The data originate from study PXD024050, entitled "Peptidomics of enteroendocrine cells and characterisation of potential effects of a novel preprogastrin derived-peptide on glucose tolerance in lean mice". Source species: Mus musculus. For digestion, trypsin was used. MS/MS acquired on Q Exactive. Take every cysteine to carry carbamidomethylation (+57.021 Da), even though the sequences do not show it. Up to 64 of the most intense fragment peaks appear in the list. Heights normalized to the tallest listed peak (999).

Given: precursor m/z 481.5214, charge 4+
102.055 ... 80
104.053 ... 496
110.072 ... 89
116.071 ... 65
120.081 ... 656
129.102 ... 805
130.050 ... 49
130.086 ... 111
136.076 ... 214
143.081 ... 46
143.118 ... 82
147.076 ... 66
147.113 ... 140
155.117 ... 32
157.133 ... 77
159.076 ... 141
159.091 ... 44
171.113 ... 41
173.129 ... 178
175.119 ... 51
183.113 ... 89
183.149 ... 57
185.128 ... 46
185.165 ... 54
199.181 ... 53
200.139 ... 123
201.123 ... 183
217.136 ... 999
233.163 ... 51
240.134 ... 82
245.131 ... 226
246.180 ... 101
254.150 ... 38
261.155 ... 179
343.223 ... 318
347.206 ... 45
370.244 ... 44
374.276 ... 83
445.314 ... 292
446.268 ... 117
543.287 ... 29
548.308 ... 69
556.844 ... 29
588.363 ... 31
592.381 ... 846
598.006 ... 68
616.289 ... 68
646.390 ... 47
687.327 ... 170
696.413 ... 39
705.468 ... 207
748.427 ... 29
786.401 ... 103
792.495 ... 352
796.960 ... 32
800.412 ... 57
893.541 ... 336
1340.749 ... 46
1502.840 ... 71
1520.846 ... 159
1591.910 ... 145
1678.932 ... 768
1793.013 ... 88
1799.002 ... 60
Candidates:
1) MLSAEEKAAVTSLFAKVK	confident
PTMs: none | Elemental formula: C86H147N21O26S | Calculated monoisotopic mass: 1922.0547 Da | Mass error: +0.9 ppm | Explained intensity: 76% | Bonds covered: 13 of 17 | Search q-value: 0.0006 | Source protein: Hemoglobin fetal subunit beta (P02081) | Residues: 1-18 | Taxon: Bos taurus | Neutral mass: 1922.056 Da | Order not shown by the fragments: E6-V10
Labelled peaks:
102.055 ... 80 <E immonium>
104.053 ... 496 <M immonium>
110.072 ... 89 <unknown>
116.071 ... 65 <unknown>
120.081 ... 656 <F immonium>
129.102 ... 805 <y1-18>
130.050 ... 49 <unknown>
130.086 ... 111 <y1-17>
136.076 ... 214 <unknown>
143.081 ... 46 <internal AA>
143.118 ... 82 <internal AV-28>
147.076 ... 66 <unknown>
147.113 ... 140 <y1>
155.117 ... 32 <unknown>
157.133 ... 77 <unknown>
159.076 ... 141 <internal SA>
159.091 ... 44 <unknown>
171.113 ... 41 <internal AV>
173.129 ... 178 <internal LS-28>
175.119 ... 51 <unknown>
183.113 ... 89 <internal LS-18>
183.149 ... 57 <unknown>
185.128 ... 46 <unknown>
185.165 ... 54 <unknown>
199.181 ... 53 <unknown>
200.139 ... 123 <internal KA>
201.123 ... 183 <internal LS>
217.136 ... 999 <a2>
233.163 ... 51 <unknown>
240.134 ... 82 <unknown>
245.131 ... 226 <b2>
246.180 ... 101 <y2>
254.150 ... 38 <unknown>
261.155 ... 179 <unknown>
343.223 ... 318 <unknown>
347.206 ... 45 <internal FAK>
370.244 ... 44 <internal KAAV>
374.276 ... 83 <y3>
445.314 ... 292 <y4>
446.268 ... 117 <unknown>
543.287 ... 29 <unknown>
548.308 ... 69 <unknown>
556.844 ... 29 <unknown>
588.363 ... 31 <unknown>
592.381 ... 846 <y5>
598.006 ... 68 <y17^3>
616.289 ... 68 <unknown>
646.390 ... 47 <unknown>
687.327 ... 170 <unknown>
696.413 ... 39 <y13^2>
705.468 ... 207 <y6>
748.427 ... 29 <unknown>
786.401 ... 103 <unknown>
792.495 ... 352 <y7>
796.960 ... 32 <unknown>
800.412 ... 57 <unknown>
893.541 ... 336 <y8>
1340.749 ... 46 <unknown>
1502.840 ... 71 <y14-18>
1520.846 ... 159 <y14>
1591.910 ... 145 <y15>
1678.932 ... 768 <y16>
1793.013 ... 88 <unknown>
1799.002 ... 60 <unknown>